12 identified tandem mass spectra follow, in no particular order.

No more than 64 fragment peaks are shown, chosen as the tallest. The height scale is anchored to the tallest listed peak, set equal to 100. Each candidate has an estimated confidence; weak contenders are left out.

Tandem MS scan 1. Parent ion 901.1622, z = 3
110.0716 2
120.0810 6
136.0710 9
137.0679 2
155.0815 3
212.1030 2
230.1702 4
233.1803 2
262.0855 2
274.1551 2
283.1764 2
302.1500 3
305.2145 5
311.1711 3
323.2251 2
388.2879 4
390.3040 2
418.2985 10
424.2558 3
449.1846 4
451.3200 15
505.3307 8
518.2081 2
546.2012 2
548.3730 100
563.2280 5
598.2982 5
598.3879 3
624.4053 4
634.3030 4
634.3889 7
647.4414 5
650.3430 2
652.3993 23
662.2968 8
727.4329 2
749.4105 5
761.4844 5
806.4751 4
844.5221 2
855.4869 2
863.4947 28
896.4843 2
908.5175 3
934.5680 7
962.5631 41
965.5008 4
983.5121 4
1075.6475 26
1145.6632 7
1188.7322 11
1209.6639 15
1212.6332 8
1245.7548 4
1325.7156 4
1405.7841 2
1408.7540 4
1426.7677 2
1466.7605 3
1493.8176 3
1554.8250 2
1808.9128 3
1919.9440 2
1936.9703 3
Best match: [+304.2071]-LSFPGGVLIGC[+57.0215]SPGFM[+15.9949]NVPK[+304.2071]
Confidence: 0.99
Molecular formula: C111[13C]14H199N25[15N]4O32S2; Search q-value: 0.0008; Species: Python bivittatus
Fragment ions: 120.0810 -> Imm-F, 155.0815 -> internal-PG, 212.1030 -> internal-PGG, 262.0855 -> internal-M[+15.9949]N, 302.1500 -> internal-FPG, 305.2145 -> whole tag, 311.1711 -> internal-NVP, 390.3040 -> a1, 418.2985 -> b1, 424.2558 -> internal-PGGVL, 449.1846 -> internal-PGFM[+15.9949], 451.3200 -> y1, 505.3307 -> b2, 548.3730 -> y2, 563.2280 -> internal-PGFM[+15.9949]N, 624.4053 -> a3, 634.3889 -> b3-H2O, 647.4414 -> y3, 652.3993 -> b3, 662.2968 -> internal-PGFM[+15.9949]NV, 761.4844 -> y4, 806.4751 -> b5, 844.5221 -> y5-CH4SO, 863.4947 -> b6, 908.5175 -> y5, 934.5680 -> a7, 962.5631 -> b7, 1075.6475 -> b8, 1145.6632 -> y8-CH4SO, 1188.7322 -> b9, 1209.6639 -> y8, 1245.7548 -> b10, 1405.7841 -> b11

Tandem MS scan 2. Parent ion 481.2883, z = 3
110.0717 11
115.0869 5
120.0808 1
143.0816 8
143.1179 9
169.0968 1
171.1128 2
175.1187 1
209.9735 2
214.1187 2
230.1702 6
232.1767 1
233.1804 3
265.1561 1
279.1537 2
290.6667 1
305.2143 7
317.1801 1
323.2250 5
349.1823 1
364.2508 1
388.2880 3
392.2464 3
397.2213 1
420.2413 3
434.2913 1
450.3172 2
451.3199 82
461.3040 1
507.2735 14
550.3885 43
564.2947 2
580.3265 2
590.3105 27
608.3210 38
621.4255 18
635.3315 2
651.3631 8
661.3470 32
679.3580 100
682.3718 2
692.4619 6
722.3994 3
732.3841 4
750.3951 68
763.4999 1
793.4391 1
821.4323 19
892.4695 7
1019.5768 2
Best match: [+304.2071]-SDTAAAAVK[+304.2071]
Confidence: 0.99
Molecular formula: C50[13C]14H110N12[15N]4O20; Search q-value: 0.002; Species: Python bivittatus
Fragment ions: 115.0869 -> internal-AA-CO, 143.0816 -> internal-AA, 143.1179 -> internal-AV-CO, 171.1128 -> internal-AV, 214.1187 -> internal-AAA, 305.2143 -> whole tag, 364.2508 -> a1, 392.2464 -> b1, 434.2913 -> y1-NH3, 451.3199 -> y1, 507.2735 -> b2, 550.3885 -> y2, 580.3265 -> a3, 590.3105 -> b3-H2O, 608.3210 -> b3, 621.4255 -> y3, 651.3631 -> a4, 661.3470 -> b4-H2O, 679.3580 -> b4, 692.4619 -> y4, 722.3994 -> a5, 732.3841 -> b5-H2O, 750.3951 -> b5, 763.4999 -> y5, 793.4391 -> a6, 821.4323 -> b6, 892.4695 -> b7

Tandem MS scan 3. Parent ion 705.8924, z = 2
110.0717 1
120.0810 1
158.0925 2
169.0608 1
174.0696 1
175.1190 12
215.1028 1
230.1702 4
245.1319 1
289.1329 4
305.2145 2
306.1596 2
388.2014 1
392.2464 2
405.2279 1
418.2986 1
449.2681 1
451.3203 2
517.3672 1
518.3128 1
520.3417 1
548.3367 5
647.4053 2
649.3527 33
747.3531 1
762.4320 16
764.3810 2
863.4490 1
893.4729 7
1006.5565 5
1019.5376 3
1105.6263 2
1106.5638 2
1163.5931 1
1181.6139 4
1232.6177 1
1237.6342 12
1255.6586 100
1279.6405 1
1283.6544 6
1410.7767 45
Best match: [+304.2071]-SGVVDMLVMR
Confidence: 0.99
Molecular formula: C54[13C]7H108N14[15N]2O17S2; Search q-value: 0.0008; Species: Python bivittatus
Fragment ions: 158.0925 -> y1-NH3, 175.1190 -> y1, 289.1329 -> y2-NH3, 305.2145 -> whole tag, 306.1596 -> y2, 388.2014 -> y3-NH3, 392.2464 -> b1, 405.2279 -> y3, 449.2681 -> b2, 518.3128 -> y4, 520.3417 -> a3, 548.3367 -> b3, 647.4053 -> b4, 649.3527 -> y5, 747.3531 -> y6-NH3, 762.4320 -> b5, 764.3810 -> y6, 863.4490 -> y7, 893.4729 -> b6, 1006.5565 -> b7, 1019.5376 -> y9, 1105.6263 -> b8, 1410.7767 -> prec

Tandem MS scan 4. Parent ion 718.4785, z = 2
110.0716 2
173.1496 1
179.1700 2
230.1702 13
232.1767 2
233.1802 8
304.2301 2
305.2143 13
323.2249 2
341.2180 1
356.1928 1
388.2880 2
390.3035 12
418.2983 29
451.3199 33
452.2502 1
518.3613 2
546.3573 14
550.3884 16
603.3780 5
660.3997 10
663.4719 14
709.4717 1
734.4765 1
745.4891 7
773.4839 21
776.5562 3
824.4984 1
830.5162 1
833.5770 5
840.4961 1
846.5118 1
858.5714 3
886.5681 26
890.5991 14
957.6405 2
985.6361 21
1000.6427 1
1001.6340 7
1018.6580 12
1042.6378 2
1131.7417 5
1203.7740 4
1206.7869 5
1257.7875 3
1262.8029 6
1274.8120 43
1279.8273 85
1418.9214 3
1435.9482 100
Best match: [+304.2071]-LQGGLLVK[+304.2071]
Confidence: 0.99
Molecular formula: C54[13C]14H120N12[15N]4O16; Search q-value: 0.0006; Species: Python bivittatus
Fragment ions: 305.2143 -> whole tag, 341.2180 -> internal-GGLL, 356.1928 -> internal-QGGL, 390.3035 -> a1, 418.2983 -> b1, 451.3199 -> y1, 518.3613 -> a2, 546.3573 -> b2, 550.3884 -> y2, 603.3780 -> b3, 660.3997 -> b4, 663.4719 -> y3, 709.4717 -> prec-H2O++, 745.4891 -> a5, 773.4839 -> b5, 776.5562 -> y4, 833.5770 -> y5, 858.5714 -> a6, 886.5681 -> b6, 890.5991 -> y6, 957.6405 -> a7, 985.6361 -> b7, 1001.6340 -> y7-NH3, 1018.6580 -> y7, 1435.9482 -> prec

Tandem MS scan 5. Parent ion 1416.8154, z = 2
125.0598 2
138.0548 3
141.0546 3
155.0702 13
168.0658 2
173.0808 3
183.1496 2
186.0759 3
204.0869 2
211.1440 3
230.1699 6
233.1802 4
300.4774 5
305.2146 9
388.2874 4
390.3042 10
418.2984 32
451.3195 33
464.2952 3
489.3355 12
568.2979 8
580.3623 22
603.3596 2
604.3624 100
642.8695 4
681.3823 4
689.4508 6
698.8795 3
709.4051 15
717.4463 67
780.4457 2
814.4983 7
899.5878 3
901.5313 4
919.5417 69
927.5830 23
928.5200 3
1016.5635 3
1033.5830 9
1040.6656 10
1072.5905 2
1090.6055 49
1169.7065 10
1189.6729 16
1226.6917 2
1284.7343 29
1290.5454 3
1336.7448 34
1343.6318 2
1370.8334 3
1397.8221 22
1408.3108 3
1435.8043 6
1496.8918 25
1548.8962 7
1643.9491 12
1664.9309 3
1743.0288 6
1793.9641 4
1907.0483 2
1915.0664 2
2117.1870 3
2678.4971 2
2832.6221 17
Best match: [+304.2071]-LADLPLLEDLVFVGNPLEEK[+304.2071]
Confidence: 0.99
Molecular formula: C119[13C]14H216N24[15N]4O38; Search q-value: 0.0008; Species: Python bivittatus
Fragment ions: 183.1496 -> internal-LP-CO, 211.1440 -> internal-LP, 305.2146 -> whole tag, 390.3042 -> a1, 418.2984 -> b1, 451.3195 -> y1, 489.3355 -> b2, 568.2979 -> internal-PLLED, 580.3623 -> y2, 604.3624 -> b3, 681.3823 -> internal-PLLEDL, 689.4508 -> a4, 709.4051 -> y3, 717.4463 -> b4, 814.4983 -> b5, 899.5878 -> a6, 901.5313 -> y5-H2O, 919.5417 -> y5, 927.5830 -> b6, 1016.5635 -> y6-NH3, 1033.5830 -> y6, 1040.6656 -> b7, 1072.5905 -> y7-H2O, 1090.6055 -> y7, 1169.7065 -> b8, 1189.6729 -> y8, 1284.7343 -> b9, 1336.7448 -> y9, 1397.8221 -> b10, 1408.3108 -> prec-NH3++, 1435.8043 -> y10, 1496.8918 -> b11, 1548.8962 -> y11, 1643.9491 -> b12, 1743.0288 -> b13, 2832.6221 -> prec

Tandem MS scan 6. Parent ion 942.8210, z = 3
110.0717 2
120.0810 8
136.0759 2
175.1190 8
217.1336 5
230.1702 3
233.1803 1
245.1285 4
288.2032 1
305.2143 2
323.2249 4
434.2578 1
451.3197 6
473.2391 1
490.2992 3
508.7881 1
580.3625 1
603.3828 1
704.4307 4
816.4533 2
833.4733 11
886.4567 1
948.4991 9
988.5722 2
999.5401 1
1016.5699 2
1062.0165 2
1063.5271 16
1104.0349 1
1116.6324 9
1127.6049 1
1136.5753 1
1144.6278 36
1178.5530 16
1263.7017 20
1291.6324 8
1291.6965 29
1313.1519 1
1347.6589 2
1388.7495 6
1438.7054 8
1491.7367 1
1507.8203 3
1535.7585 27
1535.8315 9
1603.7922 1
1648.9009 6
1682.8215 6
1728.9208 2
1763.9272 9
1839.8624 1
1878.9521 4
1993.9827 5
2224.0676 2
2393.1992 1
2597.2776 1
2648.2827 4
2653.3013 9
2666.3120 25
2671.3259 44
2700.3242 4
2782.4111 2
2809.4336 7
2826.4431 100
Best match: [+304.2071]-ERPESLQFPFLDDDETITTIR
Confidence: 0.99
Molecular formula: C119[13C]7H197N29[15N]2O42; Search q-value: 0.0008; Species: Python bivittatus
Fragment ions: 120.0810 -> Imm-F, 175.1190 -> y1, 217.1336 -> internal-FP-CO, 245.1285 -> internal-FP, 288.2032 -> y2, 305.2143 -> whole tag, 434.2578 -> b1, 473.2391 -> internal-PFLD, 490.2992 -> y4, 508.7881 -> b6++, 603.3828 -> y5, 704.4307 -> y6, 816.4533 -> b4, 833.4733 -> y7, 886.4567 -> b5-NH3, 948.4991 -> y8, 988.5722 -> a6, 999.5401 -> b6-NH3, 1016.5699 -> b6, 1062.0165 -> b15++, 1063.5271 -> y9, 1104.0349 -> b16-NH3++, 1116.6324 -> a7, 1127.6049 -> b7-NH3, 1144.6278 -> b7, 1178.5530 -> y10, 1263.7017 -> a8, 1291.6324 -> y11, 1291.6965 -> b8, 1388.7495 -> b9, 1438.7054 -> y12, 1535.7585 -> y13, 1648.9009 -> b11, 1682.8215 -> y14, 1763.9272 -> b12, 1878.9521 -> b13, 1993.9827 -> b14, 2224.0676 -> b16, 2393.1992 -> y20, 2826.4431 -> prec

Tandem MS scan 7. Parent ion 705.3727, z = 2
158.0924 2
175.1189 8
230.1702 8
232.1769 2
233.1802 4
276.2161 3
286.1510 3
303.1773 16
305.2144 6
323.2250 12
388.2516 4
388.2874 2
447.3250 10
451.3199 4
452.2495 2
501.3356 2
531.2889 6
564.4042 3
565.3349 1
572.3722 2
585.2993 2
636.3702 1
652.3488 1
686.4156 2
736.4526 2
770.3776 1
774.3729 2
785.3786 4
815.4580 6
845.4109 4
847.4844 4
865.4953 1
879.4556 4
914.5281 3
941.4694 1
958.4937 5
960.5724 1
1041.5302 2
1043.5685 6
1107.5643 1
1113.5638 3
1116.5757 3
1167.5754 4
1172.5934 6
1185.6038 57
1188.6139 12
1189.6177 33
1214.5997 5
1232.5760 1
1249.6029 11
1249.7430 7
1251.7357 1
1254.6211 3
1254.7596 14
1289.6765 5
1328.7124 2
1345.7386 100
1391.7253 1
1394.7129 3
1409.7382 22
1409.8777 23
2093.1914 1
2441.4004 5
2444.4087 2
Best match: [+304.2071]-M[+15.9949]IANEVEQR
Confidence: 0.90
Molecular formula: C52[13C]7H101N15[15N]2O20S; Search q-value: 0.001; Species: Python bivittatus
Fragment ions: 158.0924 -> y1-NH3, 175.1189 -> y1, 286.1510 -> y2-NH3, 303.1773 -> y2, 305.2144 -> whole tag, 452.2495 -> b1, 501.3356 -> b2-CH4SO, 531.2889 -> y4, 565.3349 -> b2, 572.3722 -> b3-CH4SO, 636.3702 -> b3, 686.4156 -> b4-CH4SO, 774.3729 -> y6, 815.4580 -> b5-CH4SO, 845.4109 -> y7, 879.4556 -> b5, 914.5281 -> b6-CH4SO, 941.4694 -> y8-NH3, 958.4937 -> y8, 1043.5685 -> b7-CH4SO, 1107.5643 -> b7, 1409.7382 -> prec

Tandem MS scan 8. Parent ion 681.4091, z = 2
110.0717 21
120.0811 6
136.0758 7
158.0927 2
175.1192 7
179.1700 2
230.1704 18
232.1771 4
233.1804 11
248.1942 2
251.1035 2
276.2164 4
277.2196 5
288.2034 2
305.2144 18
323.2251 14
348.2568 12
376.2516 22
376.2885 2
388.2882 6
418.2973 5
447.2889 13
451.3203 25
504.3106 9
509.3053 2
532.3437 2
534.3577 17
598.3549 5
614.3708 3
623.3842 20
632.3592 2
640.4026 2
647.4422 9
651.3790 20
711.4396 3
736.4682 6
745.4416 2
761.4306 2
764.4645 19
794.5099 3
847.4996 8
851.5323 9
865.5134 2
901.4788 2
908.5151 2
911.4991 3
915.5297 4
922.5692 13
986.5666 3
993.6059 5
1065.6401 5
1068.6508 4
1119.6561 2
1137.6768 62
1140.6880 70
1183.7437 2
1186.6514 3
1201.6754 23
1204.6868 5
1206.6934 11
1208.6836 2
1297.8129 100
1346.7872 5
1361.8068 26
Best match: [+304.2071]-AAGFLM[+15.9949]K[+304.2071]
Confidence: 0.99
Molecular formula: C50[13C]14H106N10[15N]4O15S; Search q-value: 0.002; Species: Python bivittatus
Fragment ions: 120.0811 -> Imm-F, 305.2144 -> whole tag, 348.2568 -> a1, 376.2516 -> b1, 447.2889 -> b2, 451.3203 -> y1, 504.3106 -> b3, 534.3577 -> y2-CH4SO, 598.3549 -> y2, 623.3842 -> a4, 647.4422 -> y3-CH4SO, 651.3790 -> b4, 711.4396 -> y3, 736.4682 -> a5, 764.4645 -> b5, 794.5099 -> y4-CH4SO, 847.4996 -> b6-CH4SO, 851.5323 -> y5-CH4SO, 911.4991 -> b6, 915.5297 -> y5, 922.5692 -> y6-CH4SO, 986.5666 -> y6, 1361.8068 -> prec

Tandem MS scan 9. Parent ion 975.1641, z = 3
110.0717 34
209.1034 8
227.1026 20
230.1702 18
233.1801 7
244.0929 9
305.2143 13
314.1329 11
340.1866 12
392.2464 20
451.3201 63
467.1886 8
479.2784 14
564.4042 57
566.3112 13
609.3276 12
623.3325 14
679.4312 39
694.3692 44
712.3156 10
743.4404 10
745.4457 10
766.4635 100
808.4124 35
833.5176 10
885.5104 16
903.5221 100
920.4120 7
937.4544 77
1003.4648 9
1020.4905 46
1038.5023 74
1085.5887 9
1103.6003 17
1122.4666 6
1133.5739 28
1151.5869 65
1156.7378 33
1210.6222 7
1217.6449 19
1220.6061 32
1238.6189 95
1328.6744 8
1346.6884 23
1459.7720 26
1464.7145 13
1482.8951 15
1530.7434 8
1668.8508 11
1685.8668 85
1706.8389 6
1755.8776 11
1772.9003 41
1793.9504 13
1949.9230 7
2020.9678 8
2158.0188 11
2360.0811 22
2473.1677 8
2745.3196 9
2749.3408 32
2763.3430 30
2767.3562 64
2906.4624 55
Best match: [+304.2071]-SSSGANETLSPELENEAHSDIK[+304.2071]
Confidence: 0.99
Molecular formula: C110[13C]14H201N29[15N]4O47; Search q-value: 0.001; Species: Python bivittatus
Fragment ions: 110.0717 -> Imm-H, 209.1034 -> internal-AH, 227.1026 -> internal-PE, 244.0929 -> internal-NE, 305.2143 -> whole tag, 314.1329 -> internal-SPE, 340.1866 -> internal-PEL, 392.2464 -> b1, 451.3201 -> y1, 479.2784 -> b2, 564.4042 -> y2, 566.3112 -> b3, 609.3276 -> y8++, 623.3325 -> b4, 679.4312 -> y3, 694.3692 -> b5, 712.3156 -> internal-PELENE, 766.4635 -> y4, 808.4124 -> b6, 885.5104 -> y5-H2O, 903.5221 -> y5, 937.4544 -> b7, 1020.4905 -> b8-H2O, 1038.5023 -> b8, 1085.5887 -> y7-H2O, 1103.6003 -> y7, 1133.5739 -> b9-H2O, 1151.5869 -> b9, 1210.6222 -> a10, 1217.6449 -> y8, 1220.6061 -> b10-H2O, 1238.6189 -> b10, 1328.6744 -> y9-H2O, 1346.6884 -> y9, 1459.7720 -> y10, 1464.7145 -> b12, 1668.8508 -> y12-NH3, 1685.8668 -> y12, 1706.8389 -> b14, 1755.8776 -> y13-NH3, 1772.9003 -> y13, 1949.9230 -> b16, 2020.9678 -> b17, 2158.0188 -> b18, 2360.0811 -> b20, 2473.1677 -> b21

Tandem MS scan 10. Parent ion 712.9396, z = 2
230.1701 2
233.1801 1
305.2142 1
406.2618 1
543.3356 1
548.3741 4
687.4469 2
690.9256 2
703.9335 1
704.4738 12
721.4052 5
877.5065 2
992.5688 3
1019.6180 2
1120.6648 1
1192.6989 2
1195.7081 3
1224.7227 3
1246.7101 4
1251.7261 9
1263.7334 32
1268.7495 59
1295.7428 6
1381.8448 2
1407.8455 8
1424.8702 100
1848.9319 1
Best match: [+304.2071]-TTVDRPK[+304.2071]
Confidence: 0.90
Molecular formula: C50[13C]14H111N13[15N]4O18; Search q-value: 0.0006; Species: Python bivittatus
Fragment ions: 305.2142 -> whole tag, 406.2618 -> b1, 548.3741 -> y2, 687.4469 -> y3-NH3, 703.9335 -> prec-H2O++, 704.4738 -> y3, 721.4052 -> b4, 877.5065 -> b5, 1019.6180 -> y6, 1424.8702 -> prec

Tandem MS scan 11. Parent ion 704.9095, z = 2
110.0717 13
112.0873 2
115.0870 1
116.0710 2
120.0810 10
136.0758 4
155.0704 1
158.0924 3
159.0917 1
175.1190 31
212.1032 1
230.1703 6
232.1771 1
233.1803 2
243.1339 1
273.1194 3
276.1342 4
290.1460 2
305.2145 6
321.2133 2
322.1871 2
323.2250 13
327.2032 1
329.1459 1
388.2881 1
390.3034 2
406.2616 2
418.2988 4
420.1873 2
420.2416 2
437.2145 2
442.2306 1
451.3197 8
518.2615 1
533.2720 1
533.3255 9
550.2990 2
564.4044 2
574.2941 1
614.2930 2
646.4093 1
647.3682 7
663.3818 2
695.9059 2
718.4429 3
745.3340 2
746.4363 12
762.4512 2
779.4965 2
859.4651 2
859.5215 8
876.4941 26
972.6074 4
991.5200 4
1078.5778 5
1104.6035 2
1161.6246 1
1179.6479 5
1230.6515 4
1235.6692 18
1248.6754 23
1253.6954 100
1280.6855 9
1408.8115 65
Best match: [+304.2071]-LDNVLLFDR
Confidence: 0.99
Molecular formula: C58[13C]7H106N14[15N]2O18; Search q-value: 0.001; Species: Python bivittatus
Fragment ions: 112.0873 -> Imm-R-NH3, 120.0810 -> Imm-F, 158.0924 -> y1-NH3, 175.1190 -> y1, 273.1194 -> y2-NH3, 290.1460 -> y2, 305.2145 -> whole tag, 327.2032 -> internal-NVL, 329.1459 -> internal-DNV, 390.3034 -> a1, 418.2988 -> b1, 420.1873 -> y3-NH3, 437.2145 -> y3, 442.2306 -> internal-DNVL, 533.2720 -> y4-NH3, 533.3255 -> b2, 550.2990 -> y4, 647.3682 -> b3, 663.3818 -> y5, 695.9059 -> prec-H2O++, 718.4429 -> a4, 746.4363 -> b4, 762.4512 -> y6, 859.4651 -> y7-NH3, 859.5215 -> b5, 876.4941 -> y7, 972.6074 -> b6, 991.5200 -> y8, 1408.8115 -> prec

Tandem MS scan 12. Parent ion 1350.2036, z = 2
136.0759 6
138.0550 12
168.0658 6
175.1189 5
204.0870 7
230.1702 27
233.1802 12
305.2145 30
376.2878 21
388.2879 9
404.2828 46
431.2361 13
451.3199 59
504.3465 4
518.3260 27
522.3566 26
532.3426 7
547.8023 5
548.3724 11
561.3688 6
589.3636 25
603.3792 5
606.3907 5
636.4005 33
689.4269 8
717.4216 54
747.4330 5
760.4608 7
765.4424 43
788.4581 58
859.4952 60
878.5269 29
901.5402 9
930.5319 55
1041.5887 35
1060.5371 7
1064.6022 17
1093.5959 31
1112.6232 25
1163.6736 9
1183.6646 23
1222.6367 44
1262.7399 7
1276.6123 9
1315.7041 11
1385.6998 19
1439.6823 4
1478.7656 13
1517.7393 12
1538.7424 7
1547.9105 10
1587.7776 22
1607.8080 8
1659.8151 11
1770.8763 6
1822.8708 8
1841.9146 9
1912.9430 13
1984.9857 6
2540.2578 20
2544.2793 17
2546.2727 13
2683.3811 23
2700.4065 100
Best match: [+304.2071]-VNAQAAAYEYMAAYIENAK[+304.2071]
Confidence: 0.99
Molecular formula: C109[13C]14H189N25[15N]4O36S; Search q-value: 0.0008; Species: Python bivittatus
Fragment ions: 136.0759 -> Imm-Y, 305.2145 -> whole tag, 376.2878 -> a1, 404.2828 -> b1, 451.3199 -> y1, 504.3465 -> y2-H2O, 518.3260 -> b2, 522.3566 -> y2, 561.3688 -> a3, 589.3636 -> b3, 636.4005 -> y3, 689.4269 -> a4, 717.4216 -> b4, 747.4330 -> y4-H2O, 760.4608 -> a5, 765.4424 -> y4, 788.4581 -> b5, 859.4952 -> b6, 878.5269 -> y5, 930.5319 -> b7, 1041.5887 -> y6, 1093.5959 -> b8, 1112.6232 -> y7, 1183.6646 -> y8, 1222.6367 -> b9, 1385.6998 -> b10, 1587.7776 -> b12

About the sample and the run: The sample derives from Python bivittatus. Enzymatic digestion was performed using trypsin. What were the spectra measured on? Q Exactive HF-X. Charge deconvolution was applied to those fragments whose charge was readable.